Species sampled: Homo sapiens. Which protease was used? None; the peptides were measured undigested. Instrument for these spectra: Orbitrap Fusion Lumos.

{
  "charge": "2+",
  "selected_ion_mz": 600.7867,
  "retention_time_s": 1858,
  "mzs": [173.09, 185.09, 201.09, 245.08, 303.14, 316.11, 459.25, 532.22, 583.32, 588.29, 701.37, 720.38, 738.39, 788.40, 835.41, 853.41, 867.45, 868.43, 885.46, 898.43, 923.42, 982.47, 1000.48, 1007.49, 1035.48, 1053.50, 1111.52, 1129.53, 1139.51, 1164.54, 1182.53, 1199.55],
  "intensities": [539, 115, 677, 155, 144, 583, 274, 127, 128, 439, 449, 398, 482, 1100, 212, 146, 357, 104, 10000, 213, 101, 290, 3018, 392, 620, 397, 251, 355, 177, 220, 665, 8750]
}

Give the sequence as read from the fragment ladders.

The precursor at m/z 600.7867, charge 2+, has a neutral mass of 1199.559 Da.

y ions, from the C-terminus, starting at water plus a proton (19.018):
y2 303.14: +284.12 = a gap consistent with F + H
y3 459.25: +156.11 = R
y4 588.29: +129.04 = E
y5 701.37: +113.08 = L/I
y6 788.40: +87.03 = S
y7 885.46: +97.06 = P
y8 1000.48: +115.02 = D
y9 1129.53: +129.05 = E
Subtract the last y ion from the whole peptide (MH+): 71.04 = A

The b ladder begins at 1.007 (a proton) and is read from the N-terminus:
b2 201.09: +200.08 = a gap consistent with A + E
b3 316.11: +115.02 = D
b ion 898.43: +582.32 = a stretch that the mass alone does not identify
b ion 1035.48: +137.05 = H
MH+ less water exceeds the last b ion by 147.08, corresponding to F

Result: AEDPSLERHF, 1199.557 Da (calculated). Caveat: nothing in these steps tells L from I.

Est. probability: 0.99
Assignments: a2 173.09, int PS 185.09, b2 201.09, int ED 245.08, y2 303.14, b3 316.11, y3 459.25, int PSLER 583.32, y4 588.29, y5 701.37, int PSLERH 720.38, y6 788.40, y7-H2O 867.45, y7-NH3 868.43, y7 885.46, b8 898.43, y8-H2O 982.47, y8 1000.48, a9 1007.49, b9 1035.48, y9-H2O 1111.52, y9 1129.53